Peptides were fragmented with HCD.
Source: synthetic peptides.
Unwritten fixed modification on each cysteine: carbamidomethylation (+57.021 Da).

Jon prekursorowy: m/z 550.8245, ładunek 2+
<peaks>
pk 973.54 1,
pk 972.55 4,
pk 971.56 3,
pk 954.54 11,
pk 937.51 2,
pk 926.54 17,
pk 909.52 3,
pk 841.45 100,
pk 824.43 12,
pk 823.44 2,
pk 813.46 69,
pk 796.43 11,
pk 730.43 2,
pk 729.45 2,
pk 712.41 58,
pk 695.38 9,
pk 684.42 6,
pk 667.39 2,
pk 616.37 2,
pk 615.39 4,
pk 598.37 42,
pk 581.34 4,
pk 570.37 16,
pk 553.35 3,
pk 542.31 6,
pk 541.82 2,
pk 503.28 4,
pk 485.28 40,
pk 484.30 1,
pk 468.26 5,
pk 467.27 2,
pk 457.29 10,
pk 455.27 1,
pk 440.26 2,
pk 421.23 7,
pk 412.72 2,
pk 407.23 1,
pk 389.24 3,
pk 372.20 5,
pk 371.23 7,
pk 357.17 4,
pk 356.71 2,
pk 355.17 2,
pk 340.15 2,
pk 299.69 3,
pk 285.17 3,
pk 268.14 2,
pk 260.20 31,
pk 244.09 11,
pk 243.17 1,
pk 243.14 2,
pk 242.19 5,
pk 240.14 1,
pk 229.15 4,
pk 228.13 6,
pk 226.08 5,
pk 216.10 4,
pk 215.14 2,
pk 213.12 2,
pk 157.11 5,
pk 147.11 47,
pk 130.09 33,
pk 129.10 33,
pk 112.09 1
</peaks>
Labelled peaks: 147.11 [y1 +K], 260.20 [y2 +L], 389.24 [y3 +E], 503.28 [y4 +N], 729.45 [y6 +II], 285.17 [b2 +RQ], 372.20 [b3 +S], 485.28 [b4 +I], 243.14 [b4++], 598.37 [b5 +I], 299.69 [b5++], 712.41 [b6 +N], 356.71 [b6++], 841.45 [b7 +E], 421.23 [b7++], 954.54 [b8 +L], 129.10 [y1-H2O], 130.09 [y1-NH3], 242.19 [y2-H2O], 243.17 [y2-NH3], 371.23 [y3-H2O], 268.14 [b2-NH3], 467.27 [b4-H2O], 468.26 [b4-NH3], 581.34 [b5-NH3], 695.38 [b6-NH3], 823.44 [b7-H2O], 824.43 [b7-NH3], 412.72 [b7-NH3++], 937.51 [b8-NH3], 457.29 [a4], 570.37 [a5], 684.42 [a6], 813.46 [a7], 926.54 [a8], 541.82 [p-H2O++], 542.31 [p-NH3++], 216.10 [int. QS], 226.08 [int. NE-H2O], 228.13 [int. IN], 244.09 [int. NE], 357.17 [int. INE], 112.09 [immonium R-NH3]
Top hit: RQSIINELK
Assignment confidence: 0.99
Modifications: none | Formula: C47H85N15O15 | Theoretical neutral mass: 1099.6350 Da | Explained intensity: 92% | Cleavages seen: 7 of 8 | Measured neutral mass: 1099.634 Da | Order not shown by the fragments: R1-Q2